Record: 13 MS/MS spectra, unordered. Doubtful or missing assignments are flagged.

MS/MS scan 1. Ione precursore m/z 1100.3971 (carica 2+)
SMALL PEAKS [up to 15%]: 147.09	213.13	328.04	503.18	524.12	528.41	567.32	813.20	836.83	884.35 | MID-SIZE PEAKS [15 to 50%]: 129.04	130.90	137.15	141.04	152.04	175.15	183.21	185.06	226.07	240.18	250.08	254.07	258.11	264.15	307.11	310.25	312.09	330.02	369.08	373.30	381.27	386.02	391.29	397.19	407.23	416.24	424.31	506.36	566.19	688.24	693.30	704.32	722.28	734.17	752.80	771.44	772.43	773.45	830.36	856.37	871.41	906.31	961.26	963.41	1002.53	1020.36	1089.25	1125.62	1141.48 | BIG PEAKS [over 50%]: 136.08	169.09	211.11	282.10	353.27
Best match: APLVAS[Phospho]DSSSSGGS[Phospho]DSEDDEK
Match probability: 20%
Not ruled out: APLVASDSS[Phospho]SSGGS[Phospho]DSEDDEK, probability 10%; APLVASDSSS[Phospho]SGGS[Phospho]DSEDDEK, probability 10%; APLVASDS[Phospho]SSSGGS[Phospho]DSEDDEK, probability 10%; another sequence or form, probability 50%
Peak assignments (top candidate): 129.04 is y1-H2O+; 141.04 is a2+; 147.09 is y1+; 169.09 is b2+; 254.07 is a3+; 264.15 is b3-H2O+; 282.10 is b3+; 353.27 is a4+; 381.27 is b4+; 391.29 is y3+; 424.31 is a5+; 506.36 is y4+; 704.32 is y6-H2O+; 722.28 is y6+; 734.17 is b7+; 906.31 is y8-H3PO4+; 963.41 is y9-H3PO4+; 1020.36 is y10-H3PO4+

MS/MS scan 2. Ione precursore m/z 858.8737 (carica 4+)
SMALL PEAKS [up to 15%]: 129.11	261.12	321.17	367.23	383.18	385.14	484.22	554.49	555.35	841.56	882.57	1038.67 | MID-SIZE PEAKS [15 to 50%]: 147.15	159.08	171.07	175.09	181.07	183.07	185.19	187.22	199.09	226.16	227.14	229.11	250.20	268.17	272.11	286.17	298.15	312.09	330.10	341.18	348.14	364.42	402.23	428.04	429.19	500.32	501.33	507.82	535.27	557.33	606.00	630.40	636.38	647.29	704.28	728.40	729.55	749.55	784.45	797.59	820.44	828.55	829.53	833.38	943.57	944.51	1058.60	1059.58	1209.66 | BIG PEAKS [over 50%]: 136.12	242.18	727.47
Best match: unassigned

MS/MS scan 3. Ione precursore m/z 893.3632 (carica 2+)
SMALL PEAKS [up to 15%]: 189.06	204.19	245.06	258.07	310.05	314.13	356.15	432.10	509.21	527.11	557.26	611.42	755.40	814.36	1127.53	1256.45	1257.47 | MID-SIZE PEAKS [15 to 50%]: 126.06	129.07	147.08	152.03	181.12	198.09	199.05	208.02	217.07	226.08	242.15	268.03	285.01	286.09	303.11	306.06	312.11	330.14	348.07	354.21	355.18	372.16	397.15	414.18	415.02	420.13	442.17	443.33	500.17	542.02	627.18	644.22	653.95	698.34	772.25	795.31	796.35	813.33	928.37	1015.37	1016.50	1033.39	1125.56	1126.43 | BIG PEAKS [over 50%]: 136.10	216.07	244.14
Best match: SQSELQSDDS[Phospho]EGAQPK
Match probability: 98%
Modified residues: phosphorylation on S10
Peak assignments: 129.07 is y1-H2O+; 147.08 is y1+; 198.09 is b2-H2O+; 199.05 is b2-NH3+; 216.07 is b2+; 226.08 is y2-H2O+; 244.14 is y2+; 285.01 is b3-H2O+; 303.11 is b3+; 354.21 is y3-H2O+; 372.16 is y3+; 414.18 is b4-H2O+; 432.10 is b4+; 500.17 is y5+; 527.11 is b5-H2O+; 557.26 is y10++; 698.34 is y7-H3PO4+; 813.33 is y8-H3PO4+; 928.37 is y9-H3PO4+; 1015.37 is y10-H3PO4+; 1016.50 is y10-H3PO4+ isotope; 1256.45 is y12-H3PO4+

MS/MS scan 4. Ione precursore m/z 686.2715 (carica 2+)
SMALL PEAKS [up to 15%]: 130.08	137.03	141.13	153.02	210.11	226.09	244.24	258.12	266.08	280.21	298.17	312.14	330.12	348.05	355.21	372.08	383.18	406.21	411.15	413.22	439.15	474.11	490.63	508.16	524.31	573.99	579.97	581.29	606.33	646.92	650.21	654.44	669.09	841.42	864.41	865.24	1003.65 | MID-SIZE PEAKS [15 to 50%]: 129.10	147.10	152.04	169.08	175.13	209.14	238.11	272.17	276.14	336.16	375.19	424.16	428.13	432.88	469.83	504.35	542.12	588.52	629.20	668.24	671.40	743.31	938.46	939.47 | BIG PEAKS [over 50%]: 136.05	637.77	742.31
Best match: S[Phospho]VS[Phospho]PVAEEHTR
Match probability: 99%
Modified residues: phosphorylation on S1 and phosphorylation on S3
Peak assignments: 169.08 is b2-H3PO4+; 175.13 is y1+; 258.12 is y2-H2O+; 276.14 is y2+; 336.16 is b3-H3PO4+ or y5++; 413.22 is y3+; 469.83 is y8++; 504.35 is y9-H3PO4++; 542.12 is y4+; 637.77 is prec-H3PO4++; 671.40 is y5+; 742.31 is y6+; 743.31 is y6+ isotope; 841.42 is y7+; 938.46 is y8+; 939.47 is y8+ isotope

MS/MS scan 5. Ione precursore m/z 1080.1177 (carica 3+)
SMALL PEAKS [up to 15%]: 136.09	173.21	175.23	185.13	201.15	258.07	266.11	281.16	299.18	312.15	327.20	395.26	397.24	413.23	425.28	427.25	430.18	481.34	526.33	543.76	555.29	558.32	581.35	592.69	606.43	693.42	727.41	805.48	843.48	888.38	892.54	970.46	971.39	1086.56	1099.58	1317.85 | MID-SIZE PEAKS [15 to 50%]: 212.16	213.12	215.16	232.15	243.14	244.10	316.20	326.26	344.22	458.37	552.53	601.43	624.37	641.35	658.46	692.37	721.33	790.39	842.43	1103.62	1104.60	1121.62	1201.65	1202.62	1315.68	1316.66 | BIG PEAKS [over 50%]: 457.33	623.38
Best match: no confident match

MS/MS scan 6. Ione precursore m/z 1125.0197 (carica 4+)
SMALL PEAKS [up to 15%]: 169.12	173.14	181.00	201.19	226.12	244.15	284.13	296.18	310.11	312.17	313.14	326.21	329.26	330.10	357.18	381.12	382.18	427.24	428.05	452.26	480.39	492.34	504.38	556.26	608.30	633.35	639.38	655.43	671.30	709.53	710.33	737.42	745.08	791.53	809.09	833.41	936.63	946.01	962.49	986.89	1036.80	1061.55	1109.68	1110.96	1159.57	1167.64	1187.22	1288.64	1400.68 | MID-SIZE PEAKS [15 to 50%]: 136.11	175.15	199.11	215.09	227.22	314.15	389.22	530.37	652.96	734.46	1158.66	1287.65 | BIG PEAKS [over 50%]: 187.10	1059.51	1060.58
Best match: no reliable match

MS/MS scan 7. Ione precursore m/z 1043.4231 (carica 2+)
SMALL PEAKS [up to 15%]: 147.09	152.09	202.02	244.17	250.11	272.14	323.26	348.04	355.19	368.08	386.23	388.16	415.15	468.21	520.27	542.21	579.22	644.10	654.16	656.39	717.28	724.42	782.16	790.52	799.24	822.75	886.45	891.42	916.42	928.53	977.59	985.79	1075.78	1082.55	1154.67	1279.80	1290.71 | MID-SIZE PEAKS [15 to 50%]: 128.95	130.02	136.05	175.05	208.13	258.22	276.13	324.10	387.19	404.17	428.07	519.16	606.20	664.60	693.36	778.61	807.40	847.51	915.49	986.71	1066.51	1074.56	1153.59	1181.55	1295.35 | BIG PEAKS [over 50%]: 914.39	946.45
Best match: DSEDNRQS[Phospho]PAVNSSDQEK
Match probability: 98%
Modified residues: phosphorylation on S8
Peak assignments: 130.02 is y1-NH3+; 147.09 is y1+; 175.05 is a2+; 258.22 is y2-H2O+; 276.13 is y2+; 386.23 is y3-H2O+; 387.19 is y3-NH3+; 388.16 is y3-NH3+ isotope; 404.17 is y3+; 519.16 is y4+; 606.20 is y5+; 693.36 is y6+; 717.28 is b6+; 807.40 is y7+; 914.39 is b8-H3PO4+; 915.49 is b8-H3PO4+ isotope; 977.59 is y9+; 1074.56 is y10+; 1082.55 is b10-H3PO4+; 1181.55 is b11-H3PO4+

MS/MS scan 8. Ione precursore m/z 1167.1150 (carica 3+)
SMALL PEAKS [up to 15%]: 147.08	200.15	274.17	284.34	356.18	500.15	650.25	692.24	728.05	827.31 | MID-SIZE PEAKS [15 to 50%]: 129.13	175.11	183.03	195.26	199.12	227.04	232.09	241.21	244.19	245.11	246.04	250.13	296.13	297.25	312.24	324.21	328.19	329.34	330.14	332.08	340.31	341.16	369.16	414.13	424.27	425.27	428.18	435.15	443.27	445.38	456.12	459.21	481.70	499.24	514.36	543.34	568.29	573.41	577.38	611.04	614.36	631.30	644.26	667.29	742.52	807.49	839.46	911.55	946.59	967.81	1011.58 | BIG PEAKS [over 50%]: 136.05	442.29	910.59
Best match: unidentified

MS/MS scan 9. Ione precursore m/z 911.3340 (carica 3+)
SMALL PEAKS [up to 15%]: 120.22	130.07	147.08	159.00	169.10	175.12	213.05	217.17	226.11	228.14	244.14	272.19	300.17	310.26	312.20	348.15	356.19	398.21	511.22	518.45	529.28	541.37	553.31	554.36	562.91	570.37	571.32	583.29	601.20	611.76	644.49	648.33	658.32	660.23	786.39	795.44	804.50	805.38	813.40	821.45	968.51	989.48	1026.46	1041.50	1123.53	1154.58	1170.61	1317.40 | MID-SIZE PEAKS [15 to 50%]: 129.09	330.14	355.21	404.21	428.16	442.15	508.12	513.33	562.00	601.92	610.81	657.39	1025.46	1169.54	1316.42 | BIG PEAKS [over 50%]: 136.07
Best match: KPGDGDSFYSDFPPGGSTNS[Phospho]AS[Phospho]SS[Phospho]K
Match probability: 5%
Not ruled out: KPGDGDSFYSDFPPGGSTNS[Phospho]AS[Phospho]S[Phospho]SK, probability 5%; KPGDGDSFYSDFPPGGST[Phospho]NSAS[Phospho]SS[Phospho]K, probability 5%; KPGDGDSFYSDFPPGGST[Phospho]NSAS[Phospho]S[Phospho]SK, probability 5%; another sequence or form, probability 80%
Peak assignments (top candidate): 120.22 is imm(F); 129.09 is y1-H2O+; 136.07 is imm(Y); 147.08 is y1+; 226.11 is b2+; 228.14 is b5++; 398.21 is b4+; 511.22 is y8++; 553.31 is b6-NH3+; 570.37 is b6+; 583.29 is y10++; 657.39 is b7+; 660.23 is y12++; 786.39 is b8-H2O+; 989.48 is y18-H3PO4++; 1169.54 is b11+; 1170.61 is b11+ isotope; 1316.42 is b12+; 1317.40 is b12+ isotope

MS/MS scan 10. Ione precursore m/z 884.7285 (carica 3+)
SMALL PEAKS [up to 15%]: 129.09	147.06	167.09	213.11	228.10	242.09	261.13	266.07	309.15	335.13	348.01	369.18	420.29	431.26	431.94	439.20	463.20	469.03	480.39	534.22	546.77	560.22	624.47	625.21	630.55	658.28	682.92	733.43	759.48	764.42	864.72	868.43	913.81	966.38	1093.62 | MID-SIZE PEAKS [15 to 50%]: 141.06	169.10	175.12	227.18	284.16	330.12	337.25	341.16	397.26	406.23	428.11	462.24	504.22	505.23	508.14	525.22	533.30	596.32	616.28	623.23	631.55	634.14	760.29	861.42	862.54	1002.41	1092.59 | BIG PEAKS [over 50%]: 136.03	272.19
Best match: APPGPLPPAAS[Phospho]PGPPAAS[Phospho]PPAAPSS[Phospho]PR
Match probability: 98%
Modified residues: phosphorylation on S11, phosphorylation on S18 and phosphorylation on S25
Peak assignments: 141.06 is a2+; 169.10 is b2+; 175.12 is y1+; 266.07 is b3+; 272.19 is y2+; 341.16 is y3-H3PO4+; 420.29 is b5+; 439.20 is y3+; 480.39 is y9++; 525.22 is y5-H3PO4+; 533.30 is b6+; 546.77 is b13-H3PO4++; 623.23 is y5+; 760.29 is y15++; 861.42 is y9-H3PO4+; 1092.59 is b13-H3PO4+

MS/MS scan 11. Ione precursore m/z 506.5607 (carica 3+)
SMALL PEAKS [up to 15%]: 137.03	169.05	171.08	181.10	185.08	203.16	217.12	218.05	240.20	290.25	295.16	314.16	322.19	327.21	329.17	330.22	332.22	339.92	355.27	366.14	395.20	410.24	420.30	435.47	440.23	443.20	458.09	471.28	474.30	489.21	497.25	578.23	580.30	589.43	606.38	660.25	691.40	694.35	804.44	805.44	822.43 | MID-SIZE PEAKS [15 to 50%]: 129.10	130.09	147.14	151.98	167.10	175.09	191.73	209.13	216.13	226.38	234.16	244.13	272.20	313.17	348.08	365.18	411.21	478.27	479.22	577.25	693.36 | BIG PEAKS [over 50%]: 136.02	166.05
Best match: SRS[Phospho]PSTESQLMSK
Match probability: 80%
Not ruled out: SRSPS[Phospho]TESQLMSK, probability 10%; S[Phospho]RSPSTESQLMSK, probability 5%
Peak assignments (top candidate): 129.10 is y1-H2O+; 147.14 is y1+; 216.13 is a2+ or y2-H2O+; 234.16 is y2+; 244.13 is b2+; 313.17 is b3-H3PO4+; 365.18 is y3+; 366.14 is y3+ isotope; 410.24 is b4-H3PO4+; 411.21 is b3+; 478.27 is y4+; 577.25 is b10++ or b5-H2O+; 606.38 is y5+; 693.36 is y6+; 694.35 is y6+ isotope; 822.43 is y7+

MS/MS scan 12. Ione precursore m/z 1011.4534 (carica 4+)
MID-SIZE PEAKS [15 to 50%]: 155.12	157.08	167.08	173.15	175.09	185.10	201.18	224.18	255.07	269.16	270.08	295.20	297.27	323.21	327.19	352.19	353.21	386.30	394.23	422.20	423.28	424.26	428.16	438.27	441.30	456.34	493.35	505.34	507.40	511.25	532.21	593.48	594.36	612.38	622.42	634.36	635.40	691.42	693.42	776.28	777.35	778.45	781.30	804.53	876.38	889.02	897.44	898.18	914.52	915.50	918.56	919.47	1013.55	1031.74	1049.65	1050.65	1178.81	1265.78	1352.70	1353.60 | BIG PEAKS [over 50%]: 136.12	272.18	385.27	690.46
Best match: none found

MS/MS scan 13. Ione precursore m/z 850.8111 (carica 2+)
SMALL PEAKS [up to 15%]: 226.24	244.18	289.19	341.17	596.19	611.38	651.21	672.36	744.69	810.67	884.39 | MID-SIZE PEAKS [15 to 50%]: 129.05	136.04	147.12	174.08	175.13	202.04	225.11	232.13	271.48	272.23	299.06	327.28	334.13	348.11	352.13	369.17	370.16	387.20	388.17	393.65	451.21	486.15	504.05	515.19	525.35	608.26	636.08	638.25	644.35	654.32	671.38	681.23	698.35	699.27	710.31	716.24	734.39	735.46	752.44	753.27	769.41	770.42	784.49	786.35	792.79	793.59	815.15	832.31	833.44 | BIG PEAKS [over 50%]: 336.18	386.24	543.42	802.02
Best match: NSNSDS[Phospho]DDDERPNR
Match probability: 90%
Not ruled out: NSNS[Phospho]DSDDDERPNR, probability 10%
Modified residues: phosphorylation on S6
Peak assignments (top candidate): 174.08 is a2+; 175.13 is y1+; 202.04 is b2+; 289.19 is y2+; 299.06 is b3-NH3+; 369.17 is y3-NH3+; 386.24 is y3+; 387.20 is y3+ isotope; 451.21 is y7++; 525.35 is y4-NH3+; 543.42 is y9-H3PO4++; 654.32 is y5-NH3+; 671.38 is y5+; 769.41 is y6-NH3+; 786.35 is y6+; 802.02 is prec-H3PO4++; 884.39 is y7-NH3+

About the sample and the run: Sampled organism(s): Mus musculus. Instrument: Orbitrap Fusion Lumos. MS2 resolution: low (0.5 m/z tolerance).